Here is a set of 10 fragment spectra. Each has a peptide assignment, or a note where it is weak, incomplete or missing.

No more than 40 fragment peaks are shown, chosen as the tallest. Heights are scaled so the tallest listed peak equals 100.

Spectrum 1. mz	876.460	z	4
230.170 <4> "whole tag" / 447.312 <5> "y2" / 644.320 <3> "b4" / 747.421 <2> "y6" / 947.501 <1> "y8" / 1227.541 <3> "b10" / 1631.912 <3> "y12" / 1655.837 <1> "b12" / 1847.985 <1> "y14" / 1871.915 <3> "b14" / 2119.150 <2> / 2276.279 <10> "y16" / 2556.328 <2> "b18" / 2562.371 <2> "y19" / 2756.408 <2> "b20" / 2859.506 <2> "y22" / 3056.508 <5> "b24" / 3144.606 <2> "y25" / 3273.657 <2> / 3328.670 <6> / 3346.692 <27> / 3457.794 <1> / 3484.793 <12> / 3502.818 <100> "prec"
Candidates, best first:
1. [+229.1629]-EGNNPAENGDAK[+229.1629]TDQAQK[+229.1629]AEGAGDAK[+229.1629] 90%

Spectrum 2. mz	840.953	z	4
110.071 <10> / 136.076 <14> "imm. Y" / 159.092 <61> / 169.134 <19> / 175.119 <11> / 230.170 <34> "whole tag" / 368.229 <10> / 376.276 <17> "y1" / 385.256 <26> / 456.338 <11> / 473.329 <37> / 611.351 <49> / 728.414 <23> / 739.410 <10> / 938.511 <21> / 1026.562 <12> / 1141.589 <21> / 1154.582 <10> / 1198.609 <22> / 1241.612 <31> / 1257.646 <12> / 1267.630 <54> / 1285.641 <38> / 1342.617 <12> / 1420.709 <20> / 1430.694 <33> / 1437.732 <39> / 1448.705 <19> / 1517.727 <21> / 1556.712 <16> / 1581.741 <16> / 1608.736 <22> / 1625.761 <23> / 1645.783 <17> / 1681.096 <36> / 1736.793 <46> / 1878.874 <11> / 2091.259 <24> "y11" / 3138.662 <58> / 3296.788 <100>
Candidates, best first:
1. [+229.1629]-YLM[+15.9949]EEDEDAYK[+229.1629]K[+229.1629]QFSQYIK[+229.1629] 60%

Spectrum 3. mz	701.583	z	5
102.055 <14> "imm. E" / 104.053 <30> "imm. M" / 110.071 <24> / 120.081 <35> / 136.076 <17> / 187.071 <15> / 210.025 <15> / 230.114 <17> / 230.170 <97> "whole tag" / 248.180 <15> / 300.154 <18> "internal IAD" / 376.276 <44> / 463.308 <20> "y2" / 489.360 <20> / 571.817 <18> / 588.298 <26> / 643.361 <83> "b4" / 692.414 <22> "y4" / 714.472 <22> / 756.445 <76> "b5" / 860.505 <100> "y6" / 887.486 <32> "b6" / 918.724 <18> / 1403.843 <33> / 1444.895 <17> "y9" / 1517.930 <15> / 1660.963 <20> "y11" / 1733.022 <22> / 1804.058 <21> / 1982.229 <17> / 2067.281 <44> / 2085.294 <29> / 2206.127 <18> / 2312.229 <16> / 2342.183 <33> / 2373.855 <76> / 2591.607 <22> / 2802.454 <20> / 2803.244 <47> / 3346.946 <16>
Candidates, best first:
1. [+229.1629]-NIADLMTQAGVEELESENK[+229.1629]IPATQK[+229.1629]S 90%

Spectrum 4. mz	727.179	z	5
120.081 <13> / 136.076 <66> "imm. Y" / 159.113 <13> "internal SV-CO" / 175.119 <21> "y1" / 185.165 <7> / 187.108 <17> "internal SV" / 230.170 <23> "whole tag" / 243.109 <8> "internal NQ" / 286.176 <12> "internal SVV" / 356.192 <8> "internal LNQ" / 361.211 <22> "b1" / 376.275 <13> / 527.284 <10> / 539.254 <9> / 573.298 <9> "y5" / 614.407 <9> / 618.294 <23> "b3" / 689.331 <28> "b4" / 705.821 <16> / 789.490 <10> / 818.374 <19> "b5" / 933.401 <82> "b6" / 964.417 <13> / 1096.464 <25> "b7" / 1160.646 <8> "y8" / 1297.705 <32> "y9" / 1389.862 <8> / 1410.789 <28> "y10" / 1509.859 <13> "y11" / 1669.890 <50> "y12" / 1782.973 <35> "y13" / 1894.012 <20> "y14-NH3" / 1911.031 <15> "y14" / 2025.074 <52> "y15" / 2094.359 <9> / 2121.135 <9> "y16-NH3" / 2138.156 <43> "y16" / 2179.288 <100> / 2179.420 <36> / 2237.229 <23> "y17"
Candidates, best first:
1. [+229.1629]-MPC[+57.0215]AEDYLSVVLNQLC[+57.0215]VLHEK[+229.1629]TPVSDR 99%

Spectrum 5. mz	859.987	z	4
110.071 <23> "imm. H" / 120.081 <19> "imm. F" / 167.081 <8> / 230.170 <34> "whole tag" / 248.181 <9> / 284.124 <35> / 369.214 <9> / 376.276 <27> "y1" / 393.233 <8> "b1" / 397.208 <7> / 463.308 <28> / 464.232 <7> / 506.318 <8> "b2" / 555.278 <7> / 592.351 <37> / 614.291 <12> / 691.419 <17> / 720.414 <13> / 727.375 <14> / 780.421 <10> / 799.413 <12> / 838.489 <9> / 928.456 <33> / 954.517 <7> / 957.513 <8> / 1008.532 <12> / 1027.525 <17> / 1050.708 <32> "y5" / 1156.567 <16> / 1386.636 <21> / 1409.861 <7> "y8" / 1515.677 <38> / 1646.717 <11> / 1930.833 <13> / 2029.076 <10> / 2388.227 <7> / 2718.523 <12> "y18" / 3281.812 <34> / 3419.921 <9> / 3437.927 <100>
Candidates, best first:
1. [+229.1629]-YIVNGSHEANK[+229.1629]LQDMLDGFIK[+229.1629]K[+229.1629] 90%

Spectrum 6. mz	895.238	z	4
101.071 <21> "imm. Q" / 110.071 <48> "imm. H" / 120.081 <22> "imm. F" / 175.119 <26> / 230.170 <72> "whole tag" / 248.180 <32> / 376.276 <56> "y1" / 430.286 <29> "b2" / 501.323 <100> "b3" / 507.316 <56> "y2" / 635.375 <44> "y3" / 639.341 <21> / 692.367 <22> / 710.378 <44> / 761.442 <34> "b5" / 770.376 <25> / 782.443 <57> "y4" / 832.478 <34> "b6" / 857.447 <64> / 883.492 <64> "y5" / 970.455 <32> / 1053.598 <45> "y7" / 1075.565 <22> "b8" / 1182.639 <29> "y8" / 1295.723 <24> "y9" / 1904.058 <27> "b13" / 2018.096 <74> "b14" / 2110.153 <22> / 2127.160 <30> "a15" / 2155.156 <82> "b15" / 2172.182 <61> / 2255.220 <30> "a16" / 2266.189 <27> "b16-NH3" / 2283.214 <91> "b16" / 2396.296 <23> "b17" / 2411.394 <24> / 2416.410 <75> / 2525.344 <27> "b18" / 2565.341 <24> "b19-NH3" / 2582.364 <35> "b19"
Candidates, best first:
1. [+229.1629]-SLAPYAQDTQEK[+229.1629]LNHQLEGLTFQMK[+229.1629] 99%

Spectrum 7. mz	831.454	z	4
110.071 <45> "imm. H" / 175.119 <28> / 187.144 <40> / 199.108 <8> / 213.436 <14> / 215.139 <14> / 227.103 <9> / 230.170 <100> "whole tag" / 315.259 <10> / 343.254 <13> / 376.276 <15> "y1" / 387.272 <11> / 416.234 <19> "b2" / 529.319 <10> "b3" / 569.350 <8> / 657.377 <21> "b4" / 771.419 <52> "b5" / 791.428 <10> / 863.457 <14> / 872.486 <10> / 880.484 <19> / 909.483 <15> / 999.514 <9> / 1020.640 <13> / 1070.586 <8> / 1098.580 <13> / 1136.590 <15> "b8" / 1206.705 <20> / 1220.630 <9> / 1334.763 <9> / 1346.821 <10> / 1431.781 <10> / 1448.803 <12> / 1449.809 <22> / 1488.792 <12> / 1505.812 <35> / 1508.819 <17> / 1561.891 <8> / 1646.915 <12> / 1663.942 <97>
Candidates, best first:
1. [+229.1629]-ADLQNHLDTAQNALQDK[+229.1629]QQELNK[+229.1629] 90%

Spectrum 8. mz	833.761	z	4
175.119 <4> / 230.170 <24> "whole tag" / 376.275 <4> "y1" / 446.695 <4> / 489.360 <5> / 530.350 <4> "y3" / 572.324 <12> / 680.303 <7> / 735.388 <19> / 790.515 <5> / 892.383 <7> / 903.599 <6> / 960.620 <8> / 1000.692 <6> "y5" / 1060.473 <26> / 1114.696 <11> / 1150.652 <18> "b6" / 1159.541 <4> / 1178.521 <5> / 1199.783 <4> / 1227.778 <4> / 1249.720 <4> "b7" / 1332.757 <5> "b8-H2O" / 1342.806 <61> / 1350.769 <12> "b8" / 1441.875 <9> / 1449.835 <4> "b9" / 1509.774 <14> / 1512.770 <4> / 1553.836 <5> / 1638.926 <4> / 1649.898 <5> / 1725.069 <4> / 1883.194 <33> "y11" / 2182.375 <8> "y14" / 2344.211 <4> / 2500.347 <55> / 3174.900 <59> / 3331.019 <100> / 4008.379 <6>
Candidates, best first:
1. [+229.1629]-VK[+229.1629]GEYDVTVPK[+229.1629]LEGELK[+229.1629]GPK[+229.1629] 90%

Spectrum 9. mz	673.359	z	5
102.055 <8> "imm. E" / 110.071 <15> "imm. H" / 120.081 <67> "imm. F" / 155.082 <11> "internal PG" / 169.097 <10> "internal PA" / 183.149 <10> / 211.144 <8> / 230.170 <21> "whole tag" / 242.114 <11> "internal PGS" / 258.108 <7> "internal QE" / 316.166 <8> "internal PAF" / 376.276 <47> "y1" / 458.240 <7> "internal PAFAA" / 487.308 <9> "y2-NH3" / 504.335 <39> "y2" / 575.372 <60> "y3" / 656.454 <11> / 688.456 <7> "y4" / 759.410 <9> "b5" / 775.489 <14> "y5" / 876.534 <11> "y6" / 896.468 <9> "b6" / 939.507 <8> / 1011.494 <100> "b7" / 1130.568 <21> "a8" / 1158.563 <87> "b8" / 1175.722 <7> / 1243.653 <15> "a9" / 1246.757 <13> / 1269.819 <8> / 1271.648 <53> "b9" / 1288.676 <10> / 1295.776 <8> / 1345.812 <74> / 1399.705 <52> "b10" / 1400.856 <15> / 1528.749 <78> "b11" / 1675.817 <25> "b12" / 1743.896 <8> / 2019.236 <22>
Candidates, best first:
1. [+229.1629]-TLEEGHDFIQEFPGSPAFAALTSIAQK[+229.1629] 99%

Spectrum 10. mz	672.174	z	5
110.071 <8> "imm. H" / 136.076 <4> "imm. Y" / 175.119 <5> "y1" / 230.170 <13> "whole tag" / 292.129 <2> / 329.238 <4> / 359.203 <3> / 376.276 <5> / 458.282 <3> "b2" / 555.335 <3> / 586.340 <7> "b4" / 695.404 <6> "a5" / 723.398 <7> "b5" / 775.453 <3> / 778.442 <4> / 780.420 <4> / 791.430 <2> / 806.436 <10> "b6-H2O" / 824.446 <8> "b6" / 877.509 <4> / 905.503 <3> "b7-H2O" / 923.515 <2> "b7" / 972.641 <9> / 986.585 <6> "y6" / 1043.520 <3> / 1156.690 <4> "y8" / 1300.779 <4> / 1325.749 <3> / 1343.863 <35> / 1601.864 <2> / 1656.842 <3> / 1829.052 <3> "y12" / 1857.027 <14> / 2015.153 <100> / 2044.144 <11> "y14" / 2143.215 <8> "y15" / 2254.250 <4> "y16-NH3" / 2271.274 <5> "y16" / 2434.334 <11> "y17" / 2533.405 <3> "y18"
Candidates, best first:
1. [+229.1629]-LDAGHTVYQVSQAEK[+229.1629]DAVPEEVK[+229.1629]R 99%

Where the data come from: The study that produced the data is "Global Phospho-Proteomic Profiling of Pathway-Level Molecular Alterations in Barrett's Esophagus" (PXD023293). The analysed material came from Homo sapiens. The peptides come from proteins digested with trypsin. These spectra were measured on Q Exactive HF-X. The peak lists were processed by MaxQuant, which moves fragments of known charge to their 1+ m/z.